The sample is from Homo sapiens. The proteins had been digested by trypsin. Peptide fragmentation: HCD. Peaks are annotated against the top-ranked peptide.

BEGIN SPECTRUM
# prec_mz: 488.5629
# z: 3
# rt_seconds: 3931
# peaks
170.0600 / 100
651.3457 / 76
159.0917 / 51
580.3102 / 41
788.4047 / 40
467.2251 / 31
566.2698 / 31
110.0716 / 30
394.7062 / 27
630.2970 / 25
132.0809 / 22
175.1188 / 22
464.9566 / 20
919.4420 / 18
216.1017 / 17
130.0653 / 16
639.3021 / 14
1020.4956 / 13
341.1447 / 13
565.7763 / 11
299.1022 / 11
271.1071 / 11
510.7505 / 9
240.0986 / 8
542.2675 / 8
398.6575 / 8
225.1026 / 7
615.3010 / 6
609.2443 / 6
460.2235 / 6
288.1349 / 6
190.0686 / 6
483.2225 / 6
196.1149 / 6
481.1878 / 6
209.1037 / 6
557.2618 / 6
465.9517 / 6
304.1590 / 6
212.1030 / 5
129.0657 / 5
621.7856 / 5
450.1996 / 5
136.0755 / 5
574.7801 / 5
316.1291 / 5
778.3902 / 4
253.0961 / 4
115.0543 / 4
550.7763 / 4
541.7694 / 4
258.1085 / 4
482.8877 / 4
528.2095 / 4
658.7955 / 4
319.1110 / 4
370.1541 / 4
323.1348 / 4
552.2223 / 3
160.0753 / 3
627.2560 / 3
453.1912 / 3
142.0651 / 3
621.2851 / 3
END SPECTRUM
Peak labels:
| m/z | ion |
|---|---|
| 110.0716 | imm(H) |
| 136.0755 | imm(Y) |
| 159.0917 | imm(W) |
| 175.1188 | y1 |
| 209.1037 | int HA |
| 240.0986 | int EQ-18 |
| 258.1085 | int EQ |
| 288.1349 | a2 |
| 304.1590 | y2 |
| 316.1291 | b2 |
| 370.1541 | int TMH |
| 394.7062 | y6^2 |
| 398.6575 | b6-17^2 |
| 450.1996 | y3-17 |
| 460.2235 | y7^2 |
| 467.2251 | y3 |
| 482.8877 | precursor-17^3 |
| 483.2225 | precursor-17^3 M+1 |
| 510.7505 | y8^2 |
| 528.2095 | b4-17 |
| 565.7763 | y9-18^2 |
| 566.2698 | y9-17^2 |
| 574.7801 | y9^2 |
| 580.3102 | y4 |
| 630.2970 | y10-18^2 |
| 639.3021 | y10^2 |
| 651.3457 | y5 |
| 788.4047 | y6 |
| 919.4420 | y7 |
| 1020.4956 | y8 |
Sequences that fit:
1. WEQTMHAIYER (confident)
Modified residues: none | Chemical formula: C65H94N18O19S | Matched intensity: 61% | Bond coverage: 10 of 10 | From protein: Malonyl-CoA-acyl carrier protein transacylase, mitochondrial (MCAT, Q8IVS2) | Taxon: Homo sapiens | Observed mass: 1462.667 Da | Order not shown by the fragments: none